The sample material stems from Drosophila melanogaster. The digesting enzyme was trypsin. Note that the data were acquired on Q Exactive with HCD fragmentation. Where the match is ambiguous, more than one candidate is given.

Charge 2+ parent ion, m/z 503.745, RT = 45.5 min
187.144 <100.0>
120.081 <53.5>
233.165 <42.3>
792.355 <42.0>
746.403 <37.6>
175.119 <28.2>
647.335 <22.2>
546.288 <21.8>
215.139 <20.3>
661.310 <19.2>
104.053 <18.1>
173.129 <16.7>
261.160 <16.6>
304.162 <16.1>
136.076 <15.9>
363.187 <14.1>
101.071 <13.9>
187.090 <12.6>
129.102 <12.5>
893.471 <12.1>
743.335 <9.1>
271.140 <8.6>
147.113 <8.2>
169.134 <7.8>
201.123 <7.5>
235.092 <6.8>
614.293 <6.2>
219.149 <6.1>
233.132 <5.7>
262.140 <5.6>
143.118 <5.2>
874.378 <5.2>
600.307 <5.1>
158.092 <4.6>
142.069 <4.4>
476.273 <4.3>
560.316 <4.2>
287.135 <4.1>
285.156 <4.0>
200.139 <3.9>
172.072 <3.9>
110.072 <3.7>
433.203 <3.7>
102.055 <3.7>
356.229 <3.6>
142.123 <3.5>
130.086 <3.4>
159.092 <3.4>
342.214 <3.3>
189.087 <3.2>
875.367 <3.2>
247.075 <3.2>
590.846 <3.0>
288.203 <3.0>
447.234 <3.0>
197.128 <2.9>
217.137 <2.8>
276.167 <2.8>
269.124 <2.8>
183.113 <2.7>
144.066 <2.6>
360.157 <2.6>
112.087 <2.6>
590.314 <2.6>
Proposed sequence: TLMDLEER [0.99]
Formula: C41H71N11O16S
Theoretical neutral mass: 1005.4801 Da
Bond coverage: 6 of 7
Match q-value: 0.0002
Neutral mass: 1005.475 Da
Stretches of unproven order: T1-L2
Fragment matches:
102.055,imm E
104.053,imm M
112.087,imm R-NH3
158.092,y1-NH3
175.119,y1
187.144,a2
197.128,b2-H2O
215.139,b2
287.135,y2-NH3
304.162,y2
360.157,internal LMD
433.203,y3
546.288,y4
661.310,y5
792.355,y6